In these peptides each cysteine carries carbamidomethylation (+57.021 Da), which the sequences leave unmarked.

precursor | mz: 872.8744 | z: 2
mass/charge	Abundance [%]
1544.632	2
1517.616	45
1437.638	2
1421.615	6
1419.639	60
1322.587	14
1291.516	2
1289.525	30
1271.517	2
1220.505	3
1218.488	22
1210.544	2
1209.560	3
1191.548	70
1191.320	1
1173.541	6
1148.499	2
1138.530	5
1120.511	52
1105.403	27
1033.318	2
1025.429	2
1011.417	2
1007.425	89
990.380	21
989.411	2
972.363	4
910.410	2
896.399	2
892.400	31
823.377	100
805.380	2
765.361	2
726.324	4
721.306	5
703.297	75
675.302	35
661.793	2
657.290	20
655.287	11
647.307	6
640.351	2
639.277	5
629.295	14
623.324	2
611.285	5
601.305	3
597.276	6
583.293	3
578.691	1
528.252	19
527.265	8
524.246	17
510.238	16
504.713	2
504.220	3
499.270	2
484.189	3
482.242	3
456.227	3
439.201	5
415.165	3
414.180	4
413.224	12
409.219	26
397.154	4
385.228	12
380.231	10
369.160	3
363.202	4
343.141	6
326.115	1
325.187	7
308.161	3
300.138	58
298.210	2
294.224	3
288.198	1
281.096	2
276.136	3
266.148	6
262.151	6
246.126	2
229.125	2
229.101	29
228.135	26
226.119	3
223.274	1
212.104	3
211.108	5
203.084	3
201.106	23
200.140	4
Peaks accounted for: 262.151 (y2+ +SR), 409.219 (y3+ +F), 524.246 (y4+ +D), 655.287 (y5+ +M), 726.324 (y6+ +A), 823.377 (y7+ +P), 990.380 (y8+ +S[+79.9663]), 1105.403 (y9+ +D), 1218.488 (y10+ +I), 1289.525 (y11+ +A), 1517.616 (y13+ +PM), 228.135 (b2+ +LN), 325.187 (b3+ +P), 456.227 (b4+ +M), 527.265 (b5+ +A), 640.351 (b6+ +I), 892.400 (y8-H3PO4+), 972.363 (y8-H2O+), 1007.425 (y9-H3PO4+), 504.220 (y9-H3PO4++), 1120.511 (y10-H3PO4+), 1191.548 (y11-H3PO4+), 1271.517 (y11-H2O+), 1322.587 (y12-H3PO4+), 661.793 (y12-H3PO4++), 1419.639 (y13-H3PO4+), 211.108 (b2-NH3+), 308.161 (b3-NH3+), 439.201 (b4-NH3+), 510.238 (b5-NH3+), 623.324 (b6-NH3+), 200.140 (a2+), 499.270 (a5+), 201.106 (int. PM-CO), 203.084 (int. MA), 212.104 (int. NP), 229.101 (int. PM), 300.138 (int. PMA), 343.141 (int. NPM), 413.224 (int. PMAI), 414.180 (int. NPMA), 415.165 (int. PAMD), 528.252 (int. PMAID)
Candidates:
* LNPMAIDS[+79.9663]PAMDFSR	almost certain, 99%
Error: -1.1 ppm | Matched intensity: 75% | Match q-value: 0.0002 | Protein match: B-cell lymphoma/leukemia 11B (BCL11B, Q9C0K0) | Position in protein: 351-365 | Species: Homo sapiens | Order not shown by the fragments: L1-N2, S14-R15

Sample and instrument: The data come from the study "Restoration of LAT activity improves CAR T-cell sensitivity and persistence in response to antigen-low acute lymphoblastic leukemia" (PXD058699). Species: Homo sapiens. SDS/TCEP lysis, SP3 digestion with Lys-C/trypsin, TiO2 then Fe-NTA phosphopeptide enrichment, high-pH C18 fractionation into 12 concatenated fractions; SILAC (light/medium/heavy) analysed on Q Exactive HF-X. Peptides were produced with trypsin as the protease. Acquisition was done on Q Exactive HF-X. Fragments with a clear isotope pattern were recalculated as singly charged ions.